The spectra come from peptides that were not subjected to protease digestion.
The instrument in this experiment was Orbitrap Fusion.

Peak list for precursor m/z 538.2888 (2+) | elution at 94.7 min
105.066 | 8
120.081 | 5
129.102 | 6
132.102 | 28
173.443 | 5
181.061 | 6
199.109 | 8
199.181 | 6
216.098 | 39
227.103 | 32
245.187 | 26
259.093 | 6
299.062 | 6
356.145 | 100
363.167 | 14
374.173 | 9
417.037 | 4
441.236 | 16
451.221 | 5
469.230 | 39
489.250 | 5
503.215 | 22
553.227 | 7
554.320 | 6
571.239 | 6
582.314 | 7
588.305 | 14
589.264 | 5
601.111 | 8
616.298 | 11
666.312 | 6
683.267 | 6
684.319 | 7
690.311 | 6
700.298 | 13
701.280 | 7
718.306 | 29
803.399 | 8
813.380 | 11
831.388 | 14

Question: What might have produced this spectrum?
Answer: SQFPEEILL, 99%

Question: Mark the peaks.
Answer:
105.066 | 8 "unassigned"
120.081 | 5 "F immonium"
129.102 | 6 "unassigned"
132.102 | 28 "y1"
173.443 | 5 "unassigned"
181.061 | 6 "unassigned"
199.109 | 8 "unassigned"
199.181 | 6 "unassigned"
216.098 | 39 "b2"
227.103 | 32 "unassigned"
245.187 | 26 "y2"
259.093 | 6 "unassigned"
299.062 | 6 "unassigned"
356.145 | 100 "internal PEE"
363.167 | 14 "b3"
374.173 | 9 "internal FPE"
417.037 | 4 "unassigned"
441.236 | 16 "unassigned"
451.221 | 5 "unassigned"
469.230 | 39 "internal PEEI"
489.250 | 5 "unassigned"
503.215 | 22 "internal FPEE"
553.227 | 7 "unassigned"
554.320 | 6 "unassigned"
571.239 | 6 "unassigned"
582.314 | 7 "internal PEEIL"
588.305 | 14 "unassigned"
589.264 | 5 "b5"
601.111 | 8 "unassigned"
616.298 | 11 "unassigned"
666.312 | 6 "unassigned"
683.267 | 6 "unassigned"
684.319 | 7 "unassigned"
690.311 | 6 "a6"
700.298 | 13 "b6-18"
701.280 | 7 "b6-17"
718.306 | 29 "b6"
803.399 | 8 "a7"
813.380 | 11 "b7-18"
831.388 | 14 "b7"